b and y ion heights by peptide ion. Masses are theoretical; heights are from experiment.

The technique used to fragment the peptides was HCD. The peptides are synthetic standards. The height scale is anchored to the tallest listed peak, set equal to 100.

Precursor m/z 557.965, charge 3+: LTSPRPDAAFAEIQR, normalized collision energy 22
175.119 2 y1
215.139 19 b2
303.178 4 y2
308.674 4 y5^2
382.208 12 y6^2
416.262 10 y3
417.727 1 y7^2
419.725 1 b8^2
455.243 6 b9^2
510.759 2 y9^2
528.777 8 b10^2
545.304 20 y4
564.296 7 b11^2
616.341 23 y5
628.817 4 b12^2
685.862 23 y12^2
729.378 100 y13^2
763.410 11 y6
779.902 29 y14^2
838.442 3 b8
909.479 14 b9
1056.547 4 b10

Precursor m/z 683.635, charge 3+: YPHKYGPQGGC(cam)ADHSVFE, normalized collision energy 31
148.060 47 y1
261.123 25 b2
295.129 100 y2
394.197 2 y3
398.182 11 b3
422.211 2 b7^2
481.229 2 y4
486.240 5 b8^2
514.751 2 b9^2
526.277 3 b4
618.288 6 y5
623.277 6 b11^2
680.783 4 y13^2
716.309 15 b13^2
733.315 2 y6
746.362 4 b6
784.839 7 b14^2
826.362 7 y15^2
828.355 8 b15^2
877.889 8 b16^2
894.892 15 y16^2
943.418 7 y17^2
964.383 3 y8
1021.404 3 y9
1078.426 11 y10
1303.537 1 y12
1523.622 2 y14

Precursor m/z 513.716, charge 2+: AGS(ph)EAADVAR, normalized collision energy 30
129.066 7 b2
175.119 12 y1
246.156 11 y2
296.064 8 b3
301.666 2 y6^2
345.224 28 y3
425.107 1 b4
460.251 40 y4
531.289 100 y5
602.326 98 y6
731.368 19 y7

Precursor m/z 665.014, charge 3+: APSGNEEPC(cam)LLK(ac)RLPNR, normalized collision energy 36
169.097 12 b2
175.119 14 y1
256.129 2 b3
313.151 1 b4
328.204 1 y5^2
386.215 8 y3
469.798 2 y7^2
499.299 5 y4
526.340 2 y8^2
654.882 69 y10^2
719.403 22 y11^2
783.925 18 y12^2
840.946 13 y13^2
869.457 42 y14^2
912.973 100 y15^2
961.499 8 y16^2

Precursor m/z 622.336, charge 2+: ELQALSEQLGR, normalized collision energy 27
175.119 3 y1
232.140 18 y2
243.134 10 b2
345.224 10 y3
371.193 20 b3
401.725 2 y7^2
442.230 19 b4
473.283 14 y4
501.272 13 y9^2
555.314 6 b5
557.814 2 y10^2
602.326 21 y5
642.346 2 b6
689.358 100 y6
802.442 46 y7
873.479 51 y8
1001.537 16 y9

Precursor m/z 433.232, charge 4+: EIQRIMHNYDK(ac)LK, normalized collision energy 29
147.113 45 y1
215.655 2 y3^2
260.197 34 y2
411.721 3 y6^2
430.302 50 y3
453.912 100 y10^3
480.251 31 y7^2
496.598 74 y11^3
527.294 4 b4
534.292 14 y12^3
545.329 44 y4
545.771 27 y8^2
650.809 10 b10^2
708.393 38 y5
744.393 9 y11^2
822.436 44 y6
959.495 4 y7

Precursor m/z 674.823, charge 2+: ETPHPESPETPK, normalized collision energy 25
231.098 2 b2
244.166 21 y2
345.213 7 y3
465.209 20 b4
511.251 7 y9^2
559.777 100 y10^2
571.309 3 y5
610.301 11 y11^2
658.341 4 y6
691.305 2 b6
778.337 2 b7
787.383 2 y7
884.436 69 y8
1004.432 4 b9
1021.495 4 y9
1105.480 11 b10
1118.548 6 y10

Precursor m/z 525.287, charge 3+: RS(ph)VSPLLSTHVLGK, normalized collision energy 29
147.113 10 y1
204.134 19 y2
255.607 5 b4^2
277.176 8 y5^2
304.134 19 b5^2
317.218 14 y3
324.107 3 b2
327.700 10 y6^2
360.676 3 b6^2
371.216 21 y7^2
416.287 12 y4
417.218 3 b7^2
427.758 16 y8^2
460.734 3 b8^2
510.207 49 b4
532.827 6 y10^2
553.346 24 y5
576.343 2 y11^2
579.787 17 b10^2
607.260 3 b5
629.321 13 b11^2
654.393 23 y6
685.863 6 b12^2
714.374 4 b13^2
720.344 100 b6
741.425 99 y7
833.428 9 b7
854.509 49 y8
967.594 6 y9

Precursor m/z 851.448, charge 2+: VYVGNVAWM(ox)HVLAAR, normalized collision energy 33
175.119 30 y1
246.156 20 y2
263.139 100 b2
317.193 31 y3
362.207 12 b3
407.224 4 y7^2
430.277 36 y4
500.263 7 y8^2
529.346 24 y5
533.272 16 b5
535.782 13 y9^2
585.316 6 y10^2
632.340 5 b6
642.338 5 y11^2
666.405 44 y6
670.848 17 y12^2
720.382 21 y13^2
813.440 27 y7
999.519 41 y8
1070.556 65 y9
1169.625 16 y10
1283.668 5 y11
1340.689 26 y12

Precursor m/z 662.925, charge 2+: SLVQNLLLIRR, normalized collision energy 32
175.119 100 y1
201.123 92 b2
300.192 25 b3
331.220 8 y2
392.282 5 y6^2
428.250 6 b4
444.304 10 y3
449.303 8 y7^2
513.333 35 y8^2
542.293 12 b5
557.388 14 y4
562.867 55 y9^2
619.409 10 y10^2
655.377 14 b6
670.472 21 y5
768.461 3 b7
783.556 10 y6
897.599 21 y7
1025.658 18 y8
1124.726 7 y9
1150.731 38 b10

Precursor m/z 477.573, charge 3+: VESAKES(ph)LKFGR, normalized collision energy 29
175.119 14 y1
229.118 44 b2
232.140 10 y2
254.156 6 y4^2
310.698 5 y5^2
379.209 29 y3
507.304 11 y4
522.766 22 y8^2
558.284 18 y9^2
601.800 100 y10^2
620.388 5 y5
666.321 34 y11^2
916.429 6 y7

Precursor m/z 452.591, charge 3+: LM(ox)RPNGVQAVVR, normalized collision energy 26
175.119 12 y1
187.132 2 y3^2
261.127 2 b2
274.187 11 y2
286.679 5 y5^2
314.665 3 b5^2
343.176 21 b6^2
373.256 20 y3
392.710 15 b7^2
417.228 5 b3
444.293 59 y4
456.740 8 b8^2
470.272 2 y9^2
492.258 3 b9^2
548.323 18 y10^2
572.352 100 y5
621.840 31 y11^2
628.324 4 b5
685.345 37 b6
728.441 2 y7
784.413 22 b7
912.472 2 b8

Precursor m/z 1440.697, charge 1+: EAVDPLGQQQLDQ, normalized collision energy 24
503.246 3 y4
631.305 13 y5
682.341 4 b7
759.363 10 y6
810.399 28 b8
816.385 36 y7
938.458 35 b9
1026.521 100 y9
1066.516 38 b10
1141.548 44 y10
1179.600 55 b11
1240.617 9 y11
1294.627 45 b12

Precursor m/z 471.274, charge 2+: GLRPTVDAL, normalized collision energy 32
132.102 33 y1
171.113 3 b2
203.139 12 y2
327.214 12 b3
370.208 2 b7^2
405.727 2 b8^2
525.314 11 b5
624.383 10 b6
739.410 100 b7
771.436 1 y7
810.447 29 b8